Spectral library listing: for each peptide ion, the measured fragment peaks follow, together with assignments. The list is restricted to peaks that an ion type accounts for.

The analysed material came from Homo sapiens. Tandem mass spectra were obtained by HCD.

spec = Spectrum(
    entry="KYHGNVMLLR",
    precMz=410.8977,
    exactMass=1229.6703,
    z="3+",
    mz=[110.072,158.092,172.072,175.119,195.088,199.181,206.603,215.116,217.137,227.176,245.132,271.177,273.135,288.203,292.135,300.648,301.128,309.129,341.670,350.182,384.260,401.287,408.198,472.195,515.304,532.328,583.263,600.288,631.396,682.332,699.358,802.462],
    intensity=[20,11,7,66,7,11,9,4,9,6,9,19,5,36,25,7,19,10,6,5,9,100,5,7,5,84,23,6,13,11,7,7],
    assignment=["immonium H","y1-NH3","internal GN","y1","internal HG","internal LL-CO","b3-NH3^2","b3^2","internal ML-CO","internal LL","internal ML","y2-NH3","internal YH-CO","y2","b5-NH3^2","b5^2","internal YH","internal HGN","b6-NH3^2","b6^2","y3-NH3","y3","internal HGNV","internal YHGN","y4-NH3","y4","b5-NH3","b5","y5","b6-NH3","b6","y7"]
)
Confidence: 0.99

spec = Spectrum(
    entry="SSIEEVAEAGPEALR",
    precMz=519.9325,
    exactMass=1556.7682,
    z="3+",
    mz=[175.120,270.145,288.204,293.172,321.683,359.240,488.283,546.244,585.337,642.359,713.395,824.424,842.442,913.478],
    intensity=[31,10,9,79,12,32,37,10,90,100,71,9,33,10],
    assignment=["y1","b3-H2O","y2","y5^2","y6^2","y3","y4","b5","y5","y6","y7","y8-H2O","y8","y9"]
)
Confidence: 0.99

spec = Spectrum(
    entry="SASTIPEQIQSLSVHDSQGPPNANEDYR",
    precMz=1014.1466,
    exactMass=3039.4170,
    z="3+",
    mz=[131.082,136.076,159.076,227.103,228.098,246.109,329.145,338.182,347.156,355.161,442.229,468.247,539.282,596.306,683.339,800.346,978.434,1057.489,1075.484,1114.031,1132.500,1282.585,1291.102,1347.589,1462.635,1599.669,1698.777,1785.771,1898.895,1985.933],
    intensity=[22,11,28,18,15,9,100,57,25,60,23,16,33,39,14,9,9,12,27,12,37,20,49,28,13,30,15,19,10,13],
    assignment=["a2","immonium Y","b2","internal PE","b3-H2O","b3","b4-H2O","y2","b4","internal PEQ","b5-H2O","internal IPEQ","b6-H2O","internal PEQIQ","internal PEQIQS","y14^2","y8","y19^2","y9","y20^2","y10","y23-NH3^2","y23^2","y12","y13","y14","y15","y16","y17","y18"]
)
Confidence: 0.99

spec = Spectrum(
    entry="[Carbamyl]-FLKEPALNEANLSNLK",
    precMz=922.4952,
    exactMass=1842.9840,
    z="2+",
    mz=[120.081,129.102,130.087,147.113,163.087,191.082,242.186,304.165,461.274,543.290,544.279,561.304,642.351,688.402,759.434,770.922,1002.516,1115.591,1266.670,1283.696,1394.714,1412.741],
    intensity=[18,100,11,21,11,34,23,13,7,8,10,17,9,7,7,8,10,7,9,81,9,15],
    assignment=["immonium F","y1-H2O","y1-NH3","y1","a1","b1","y2-H2O","b2","y4","b9^2","b4-NH3","b4","y12^2","y6","y7","y14^2","y9","y10","y12-NH3","y12","y13-H2O","y13"]
)
Confidence: 0.90

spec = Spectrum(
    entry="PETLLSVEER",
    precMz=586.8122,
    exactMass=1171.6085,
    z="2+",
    mz=[158.093,175.120,187.145,199.108,215.139,227.103,300.159,304.162,310.140,328.150,413.238,423.224,433.204,441.234,526.322,532.273,536.309,554.324,577.806,578.311,619.305,732.388,845.473,946.522,1057.563,1075.569],
    intensity=[2,16,2,63,4,62,2,23,13,50,7,10,8,17,10,9,2,2,16,17,85,69,35,100,8,36],
    assignment=["y1-NH3","y1","internal TL-CO","a2","internal TL","b2","a3","y2","b3-H2O","b3","a4","b4-H2O","y3","b4","a5","y4","b5-H2O","b5","parent-H2O^2","parent-H2O^2 iso1","y5","y6","y7","y8","y9-H2O","y9"]
)
Confidence: 0.99

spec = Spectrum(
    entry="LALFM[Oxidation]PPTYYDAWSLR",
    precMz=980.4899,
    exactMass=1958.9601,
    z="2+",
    mz=[120.081,157.134,171.114,175.119,185.129,199.108,233.165,261.159,288.203,295.111,298.213,332.197,375.236,408.195,417.286,445.280,459.224,479.232,528.318,561.315,632.352,636.306,684.833,737.316,747.379,910.443,948.489,1073.504,1174.554,1271.605,1350.648,1351.639,1368.658,1451.697,1515.694],
    intensity=[6,6,2,7,19,3,5,6,2,10,23,10,4,14,7,5,2,12,7,3,31,6,40,5,5,8,8,8,8,22,4,9,100,8,4],
    assignment=["immonium F","a2","internal PT-CO","y1","b2","internal PT","internal LF-CO","internal LF","y2","internal FM[Oxidation]","b3","internal ALF","y3","internal LFM[Oxidation]","a4","b4","internal PPTY","internal ALFM[Oxidation]","b5-CH4SO","y4","y5","y10^2","y11^2","internal PPTYYD","y6","y7","parent-CH4SO^2","y8","y9","y10","y11-H2O","y11-NH3","y11","y12-CH4SO","y12"]
)
Confidence: 0.99